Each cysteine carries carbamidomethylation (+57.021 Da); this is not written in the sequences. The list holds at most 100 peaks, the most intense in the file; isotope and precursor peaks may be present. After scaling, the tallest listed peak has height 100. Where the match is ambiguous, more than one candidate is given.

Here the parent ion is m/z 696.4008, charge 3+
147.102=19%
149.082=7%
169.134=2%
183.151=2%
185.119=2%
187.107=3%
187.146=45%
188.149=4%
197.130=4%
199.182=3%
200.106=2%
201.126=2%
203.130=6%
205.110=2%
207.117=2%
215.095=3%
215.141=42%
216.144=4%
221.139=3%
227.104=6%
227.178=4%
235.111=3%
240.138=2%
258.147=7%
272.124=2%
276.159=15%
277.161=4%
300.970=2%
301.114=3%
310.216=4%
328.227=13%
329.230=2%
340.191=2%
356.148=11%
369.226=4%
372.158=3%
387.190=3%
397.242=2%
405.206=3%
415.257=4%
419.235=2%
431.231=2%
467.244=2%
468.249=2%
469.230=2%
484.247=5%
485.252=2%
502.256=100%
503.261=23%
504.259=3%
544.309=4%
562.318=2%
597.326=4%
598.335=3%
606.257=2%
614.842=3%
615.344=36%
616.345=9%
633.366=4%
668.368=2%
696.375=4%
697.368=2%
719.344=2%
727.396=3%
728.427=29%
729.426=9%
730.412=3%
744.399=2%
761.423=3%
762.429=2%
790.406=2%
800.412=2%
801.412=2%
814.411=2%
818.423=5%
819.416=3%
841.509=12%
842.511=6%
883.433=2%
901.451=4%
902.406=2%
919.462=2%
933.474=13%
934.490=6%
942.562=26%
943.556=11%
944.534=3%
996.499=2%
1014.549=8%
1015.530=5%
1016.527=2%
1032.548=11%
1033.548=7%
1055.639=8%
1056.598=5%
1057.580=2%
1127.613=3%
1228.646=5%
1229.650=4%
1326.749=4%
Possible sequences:
#1 TLLSFAQGDVITLLIPEEK, 0.99
Mods: none | Elemental formula: C96H159N21O30 | Precursor mass error: +11.7 ppm | Share of listed intensity explained: 79% | Protein: BAR/IMD domain-containing adapter protein 2-like 1 (BAIAP2L1, Q9UHR4) | Location: 357-375 | Stretches of unproven order: T1-L2, G8-D9, E18-K19
Peak assignments: 187.146 a2 | 188.149 a2 iso1 | 197.130 b2-H2O | 199.182 int LL-CO | 200.106 int AQ | 201.126 int LS | 207.117 int SF-CO | 215.141 b2 | 216.144 b2 iso1 | 227.104 int PE | 227.178 int LL | 235.111 int SF | 258.147 y2-H2O | 272.124 int GDV | 276.159 y2 | 277.161 y2 iso1 | 301.114 int QGD | 310.216 b3-H2O | 328.227 b3 | 329.230 b3 iso1 | 340.191 int IPE | 356.148 int PEE | 387.190 y3-H2O | 397.242 b4-H2O | 405.206 y3 | 415.257 b4 | 419.235 int LSFA | 469.230 int IPEE | 484.247 y4-H2O | 485.252 y4-H2O iso1 | 502.256 y4 | 503.261 y4 iso1 | 544.309 b5-H2O | 562.318 b5 | 597.326 y5-H2O | 598.335 y5-H2O iso1 | 615.344 y5 | 616.345 y5 iso1 | 633.366 b6 | 728.427 y6 | 729.426 y6 iso1 | 744.399 b7-NH3 | 761.423 b7 | 762.429 b7 iso1 | 801.412 b8-NH3 | 841.509 y7 | 842.511 y7 iso1 | 933.474 b9 | 942.562 y8 | 1014.549 b10-H2O | 1015.530 b10-NH3 | 1016.527 b10-NH3 iso1 | 1032.548 b10 | 1033.548 b10 iso1 | 1055.639 y9 | 1127.613 b11-H2O | 1228.646 b12-H2O | 1229.650 b12-H2O iso1 | 1326.749 y12

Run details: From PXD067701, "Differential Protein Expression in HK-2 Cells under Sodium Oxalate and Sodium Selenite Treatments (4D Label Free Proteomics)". The origin of the sample is Homo sapiens. The sample: strain: HK-2; material: cells. The digesting enzyme was trypsin. Fragmentation by HCD; spectra measured on Q Exactive.